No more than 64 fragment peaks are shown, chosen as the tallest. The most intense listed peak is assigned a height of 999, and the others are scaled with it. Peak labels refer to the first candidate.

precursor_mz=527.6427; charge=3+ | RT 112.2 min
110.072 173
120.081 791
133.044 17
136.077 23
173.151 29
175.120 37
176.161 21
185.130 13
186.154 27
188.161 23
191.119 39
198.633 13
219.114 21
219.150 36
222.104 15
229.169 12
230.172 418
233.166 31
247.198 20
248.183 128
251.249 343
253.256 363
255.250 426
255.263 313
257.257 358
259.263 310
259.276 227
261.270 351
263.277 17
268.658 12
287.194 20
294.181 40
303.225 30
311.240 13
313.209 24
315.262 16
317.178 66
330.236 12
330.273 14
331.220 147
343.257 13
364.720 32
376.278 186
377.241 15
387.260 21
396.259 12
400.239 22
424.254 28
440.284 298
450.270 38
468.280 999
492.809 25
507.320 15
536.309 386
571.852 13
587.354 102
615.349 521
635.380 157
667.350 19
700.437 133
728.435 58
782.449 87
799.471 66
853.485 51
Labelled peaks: 376.278 is y1, 536.309 is y2, 268.658 is y2²⁺, 635.380 is y3, 782.449 is y4, 853.485 is y5, 331.220 is b1, 468.280 is b2, 615.349 is b3, 728.435 is b4, 364.720 is b4²⁺, 799.471 is b5, 400.239 is b5²⁺, 450.270 is b2-H2O, 303.225 is a1, 440.284 is a2, 587.354 is a3, 700.437 is a4, 185.130 is IA internal, 191.119 is AF-CO internal, 219.114 is AF internal, 110.072 is imm H, 120.081 is imm F, 133.044 is imm C(cam), 230.172 is tag ion
Suggested sequence: (+229.16)-THFIAFVC(+57.02)K(+229.16) [99%]
PTMs: a TMT 6/10/11-plex tag on the N-terminus, carbamidomethylation on C8 and a TMT 6/10/11-plex tag on K9 | Molecular formula: C69[13C]8H119N15[15N]2O16S | Monoisotopic mass: 1579.8951 Da | Explained intensity: 58% | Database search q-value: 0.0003 | Precursor neutral mass: 1579.906 Da | Residues whose order the peaks leave open: none

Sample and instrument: Organism(s): Mytilus galloprovincialis. The study tests how two cryoprotectants, dimethyl sulfoxide and ethylene glycol, affect Mediterranean mussel oocytes, either alone with flash freezing or followed by monitored slow freezing, against seawater controls. Oocytes from four females were split into five treatments. The 20 samples were TMT-labelled and pooled, so each run holds a mix of conditions. Recorded for this sample: material: oocytes; multiplexed conditions: seawater control, DMSO 1.5 M, ethylene glycol 1.5 M, each cryoprotectant with flash freezing or monitored slow freezing; fraction: 8. The peptides result from digestion with trypsin. Instrument = LTQ Orbitrap Elite.